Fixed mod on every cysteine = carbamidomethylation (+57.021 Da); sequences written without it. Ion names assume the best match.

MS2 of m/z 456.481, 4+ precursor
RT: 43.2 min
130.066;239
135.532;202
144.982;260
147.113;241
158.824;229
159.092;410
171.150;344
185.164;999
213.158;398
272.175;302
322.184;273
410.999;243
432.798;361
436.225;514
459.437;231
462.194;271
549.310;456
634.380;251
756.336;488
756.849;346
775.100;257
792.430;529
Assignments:
m/z 159.09: W immonium
m/z 185.16: a2
m/z 213.16: b2
m/z 322.18: y2
m/z 436.23: y3
m/z 549.31: y4
m/z 756.34: y12²⁺
Match: IVVSDHNHEGWLNFR
Confidence: 0.90
Modified residues: none
Molecular formula: C82H119N25O23
Calculated mass: 1821.8911 Da
Intensity explained: 45%
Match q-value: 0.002

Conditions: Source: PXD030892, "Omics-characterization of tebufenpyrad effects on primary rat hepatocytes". The biological source of the sample is Rattus norvegicus. Sample conditions: treatment: vehicle (DMSO); dose: 0 µM (1% DMSO); time: 24 h. Proteins were cut into peptides with trypsin. The data come from Q Exactive.